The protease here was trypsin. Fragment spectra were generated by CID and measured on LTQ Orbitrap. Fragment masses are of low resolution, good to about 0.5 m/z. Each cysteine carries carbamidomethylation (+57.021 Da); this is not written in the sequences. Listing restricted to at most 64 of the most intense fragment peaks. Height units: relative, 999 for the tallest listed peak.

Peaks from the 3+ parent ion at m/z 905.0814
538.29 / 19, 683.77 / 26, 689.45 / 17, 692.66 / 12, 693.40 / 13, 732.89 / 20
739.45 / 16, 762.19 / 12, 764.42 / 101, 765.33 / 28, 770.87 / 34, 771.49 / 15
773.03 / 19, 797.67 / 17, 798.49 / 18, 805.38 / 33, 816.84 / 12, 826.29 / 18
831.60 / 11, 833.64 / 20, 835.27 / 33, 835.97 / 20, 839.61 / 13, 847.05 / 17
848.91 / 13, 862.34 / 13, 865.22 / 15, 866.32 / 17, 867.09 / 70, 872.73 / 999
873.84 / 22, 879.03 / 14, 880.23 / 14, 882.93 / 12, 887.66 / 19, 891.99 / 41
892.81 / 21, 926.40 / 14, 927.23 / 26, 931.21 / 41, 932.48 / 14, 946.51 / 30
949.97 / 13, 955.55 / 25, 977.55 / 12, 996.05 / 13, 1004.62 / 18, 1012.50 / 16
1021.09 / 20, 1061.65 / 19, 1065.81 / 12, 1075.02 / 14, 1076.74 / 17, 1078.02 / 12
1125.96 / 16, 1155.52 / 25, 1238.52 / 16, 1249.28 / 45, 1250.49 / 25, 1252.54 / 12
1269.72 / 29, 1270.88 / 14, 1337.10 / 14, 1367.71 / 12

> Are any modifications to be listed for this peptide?
Yes; phosphorylation on S16.

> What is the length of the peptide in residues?
Length: 22 residues.

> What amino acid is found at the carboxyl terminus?
R (arginine).

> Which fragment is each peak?
y6 = 764.42, y7 = 931.21, y11^2+ = 732.89, y19^3+ = 805.38, b11 = 1249.28, b13^2+ = 770.87, b14^2+ = 835.27, b15^2+ = 891.99, y8-H3PO4 = 946.51, y11-H3PO4^2+ = 683.77, parent-H3PO4^3+ = 872.73, y6 isotope = 765.33

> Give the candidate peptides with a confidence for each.
LGEYEDVSKVEKYEIS[Phospho]PEAYER
How sure: very high, 99%

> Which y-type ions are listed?
y6, y7, y11 and y19.

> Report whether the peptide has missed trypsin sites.
2 left uncut: after K9 and K12.

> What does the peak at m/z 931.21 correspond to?
The m/z 931.21 peak is y7, meaning the last 7 residues (SPEAYER), charge 1+.

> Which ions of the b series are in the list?
b11, b13, b14 and b15.